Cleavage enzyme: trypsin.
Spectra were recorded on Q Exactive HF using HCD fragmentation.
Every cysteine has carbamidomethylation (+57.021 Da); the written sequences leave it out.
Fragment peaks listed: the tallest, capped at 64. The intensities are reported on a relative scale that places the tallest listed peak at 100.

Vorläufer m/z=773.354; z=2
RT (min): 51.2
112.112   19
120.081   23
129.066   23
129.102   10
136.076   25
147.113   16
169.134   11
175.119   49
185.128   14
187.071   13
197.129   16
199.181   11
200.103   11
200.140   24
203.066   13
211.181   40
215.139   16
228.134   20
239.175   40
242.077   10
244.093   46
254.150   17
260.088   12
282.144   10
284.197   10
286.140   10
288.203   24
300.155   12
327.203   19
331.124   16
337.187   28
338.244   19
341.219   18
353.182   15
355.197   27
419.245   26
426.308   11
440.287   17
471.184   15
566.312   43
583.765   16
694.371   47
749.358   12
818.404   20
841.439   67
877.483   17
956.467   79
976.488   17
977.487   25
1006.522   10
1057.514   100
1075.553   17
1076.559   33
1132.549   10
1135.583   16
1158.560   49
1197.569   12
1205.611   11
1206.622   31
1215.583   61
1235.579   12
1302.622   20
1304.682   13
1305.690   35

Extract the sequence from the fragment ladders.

The precursor at m/z 773.354, charge 2+, has a neutral mass of 1544.693 Da.

y series, C-terminal residue first, counted from water plus a proton (19.018):
y1 175.119: +156.101 = R
y2 288.203: +113.084 = L/I
y3 419.245: +131.042 = M
y4 566.312: +147.067 = F
y5 694.371: +128.059 = Q
y6 841.439: +147.068 = F
y7 956.467: +115.028 = D
y8 1057.514: +101.047 = T
y9 1158.560: +101.046 = T
y10 1215.583: +57.023 = G
y11 1302.622: +87.039 = S
What remains between the final y ion and the whole peptide (MH+)? 243.08 = tentatively D + Q, or E + N, order unknown

We read the b series from the N-terminus, starting from a proton (1.007):
b? 129.066: +128.059 = tentatively Q, or A + G, order unknown
b? 244.093: +115.027 = D
b? 331.124: +87.031 = S

These singly charged ions give only part of the sequence: (128.059 Da)DSGTTDFQFMLR. Each L may be isoleucine.

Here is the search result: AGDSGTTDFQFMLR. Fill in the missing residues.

The gap of 128.059 is AG, calculated 128.059.
The whole peptide comes to 1544.693 Da, against 1544.693 measured.

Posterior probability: 0.99
Peak annotations:
y1+ 175.119
y2+ 288.203
y3+ 419.245
y4+ 566.312
y5+ 694.371
y6+ 841.439
y7+ 956.467
y8+ 1057.514
y9+ 1158.560
y10+ 1215.583
y11+ 1302.622
b2+ 129.066
b3+ 244.093
b4+ 331.124
y10-H2O+ 1197.569
b6-H2O+ 471.184
DS internal 203.066
GDS-H2O internal 242.077
GDS internal 260.088
immonium F 120.081